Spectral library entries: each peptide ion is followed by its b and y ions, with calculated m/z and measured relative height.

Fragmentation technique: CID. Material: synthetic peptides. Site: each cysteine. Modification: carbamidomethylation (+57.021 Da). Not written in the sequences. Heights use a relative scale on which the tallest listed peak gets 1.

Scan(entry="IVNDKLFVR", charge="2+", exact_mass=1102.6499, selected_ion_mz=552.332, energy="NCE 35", ms2=[(446.26,1.00,"y7++"),(495.79,0.65,"y8++"),(891.50,0.64,"y7"),(534.34,0.52,"y4"),(662.43,0.36,"y5"),(421.26,0.30,"y3"),(777.46,0.19,"y6"),(442.23,0.16,"b4"),(213.16,0.15,"b2"),(683.41,0.10,"b6"),(929.55,0.08,"b8"),(175.12,0.07,"y1"),(274.19,0.06,"y2"),(331.72,0.05,"y5++"),(570.32,0.05,"b5"),(327.20,0.04,"b3"),(830.48,0.04,"b7"),(389.23,0.03,"y6++"),(990.57,0.02,"y8")])

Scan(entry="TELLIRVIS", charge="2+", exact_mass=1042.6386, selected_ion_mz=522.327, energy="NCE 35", ms2=[(469.81,1.00,"b8++"),(825.52,0.41,"b7"),(413.26,0.29,"b7++"),(587.39,0.26,"y5"),(813.56,0.25,"y7"),(231.10,0.16,"b2"),(700.47,0.16,"y6"),(457.27,0.15,"b4"),(474.30,0.15,"y4"),(344.18,0.14,"b3"),(726.45,0.08,"b6"),(570.35,0.07,"b5"),(219.13,0.05,"y2"),(938.60,0.05,"b8"),(407.28,0.03,"y7++"),(318.20,0.02,"y3"),(363.73,0.02,"b6++")])

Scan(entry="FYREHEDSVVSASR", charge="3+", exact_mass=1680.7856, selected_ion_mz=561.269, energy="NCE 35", ms2=[(519.29,1.00,"y5"),(582.26,0.67,"b9++"),(420.22,0.62,"y4"),(489.21,0.52,"b7++"),(631.79,0.43,"b10++"),(431.70,0.38,"b6++"),(532.73,0.37,"b8++"),(705.39,0.27,"y7"),(820.42,0.20,"y8"),(618.36,0.18,"y6"),(733.34,0.16,"b5"),(367.17,0.13,"b5++"),(675.31,0.12,"b11++"),(333.19,0.09,"y3"),(353.20,0.08,"y7++"),(686.33,0.07,"y12++"),(949.46,0.05,"y9"),(543.76,0.03,"y10++"),(767.87,0.03,"y13++"),(262.15,0.02,"y2"),(467.24,0.02,"b3"),(596.28,0.02,"b4"),(608.28,0.02,"y11++"),(754.34,0.02,"b13++"),(862.38,0.02,"b6"),(977.41,0.02,"b7"),(1163.51,0.02,"b9"),(260.15,0.01,"y5++")])

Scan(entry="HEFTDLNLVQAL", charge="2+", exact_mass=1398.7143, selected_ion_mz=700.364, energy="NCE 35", ms2=[(634.82,1.00,"b11++"),(1069.53,0.24,"b9"),(535.27,0.18,"b9++"),(970.46,0.16,"b8"),(599.30,0.13,"b10++"),(331.20,0.07,"y3"),(485.74,0.07,"b8++"),(1197.59,0.07,"b10"),(429.19,0.06,"b7++"),(430.27,0.06,"y4"),(743.34,0.05,"b6"),(857.38,0.05,"b7"),(657.39,0.04,"y6"),(543.35,0.03,"y5"),(515.22,0.01,"b4"),(630.25,0.01,"b5")])

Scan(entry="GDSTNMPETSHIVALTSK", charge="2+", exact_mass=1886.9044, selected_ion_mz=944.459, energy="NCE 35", ms2=[(1282.70,1.00,"y12"),(858.44,0.44,"y16++"),(1369.61,0.11,"b13"),(1553.73,0.10,"b15"),(606.22,0.09,"b6"),(1413.74,0.09,"y13"),(519.31,0.08,"y5"),(641.85,0.08,"y12++"),(764.40,0.08,"y14++"),(618.38,0.07,"y6"),(1056.60,0.07,"y10"),(1270.54,0.07,"b12"),(707.37,0.06,"y13++"),(868.53,0.06,"y8"),(1440.64,0.05,"b14"),(335.19,0.04,"y3"),(814.92,0.04,"y15++"),(955.56,0.04,"y9"),(448.28,0.03,"y4"),(731.47,0.03,"y7"),(1185.65,0.03,"y11"),(1654.77,0.03,"b16"),(777.37,0.02,"b15++"),(832.31,0.02,"b8"),(1157.45,0.02,"b11"),(1527.78,0.02,"y14"),(827.89,0.01,"b16++"),(933.36,0.01,"b9"),(1020.39,0.01,"b10")])

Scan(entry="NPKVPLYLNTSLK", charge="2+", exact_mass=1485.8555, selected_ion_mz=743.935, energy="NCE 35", ms2=[(1048.60,1.00,"y9"),(638.39,0.42,"y11++"),(439.27,0.31,"b4"),(1147.67,0.17,"y10"),(340.20,0.08,"b3"),(686.91,0.07,"y12++"),(675.40,0.05,"y6"),(524.81,0.04,"y9++"),(574.34,0.04,"y10++"),(670.88,0.04,"b12++"),(570.82,0.03,"b10++"),(649.40,0.03,"b6"),(838.47,0.03,"y7"),(325.21,0.02,"b6++"),(562.32,0.02,"y5"),(614.34,0.02,"b11++"),(812.47,0.02,"b7"),(951.55,0.02,"y8"),(1275.77,0.02,"y11"),(1340.76,0.02,"b12"),(338.21,0.01,"y6++"),(448.28,0.01,"y4"),(520.30,0.01,"b9++"),(536.32,0.01,"b5"),(1227.67,0.01,"b11")])

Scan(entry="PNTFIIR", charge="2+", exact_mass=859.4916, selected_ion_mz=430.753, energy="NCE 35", ms2=[(649.40,1.00,"y5"),(212.10,0.54,"b2"),(548.36,0.48,"y4"),(401.29,0.40,"y3"),(763.45,0.31,"y6"),(313.15,0.26,"b3"),(288.20,0.20,"y2"),(175.12,0.19,"y1"),(460.22,0.09,"b4"),(573.30,0.07,"b5"),(686.39,0.05,"b6"),(382.23,0.04,"y6++"),(274.68,0.03,"y4++")])

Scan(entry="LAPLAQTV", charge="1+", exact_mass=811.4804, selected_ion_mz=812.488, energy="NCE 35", ms2=[(628.37,1.00,"y6"),(695.41,0.24,"b7"),(594.36,0.23,"b6"),(466.30,0.08,"b5"),(282.18,0.02,"b3"),(347.19,0.02,"y3"),(395.27,0.01,"b4"),(418.23,0.01,"y4")])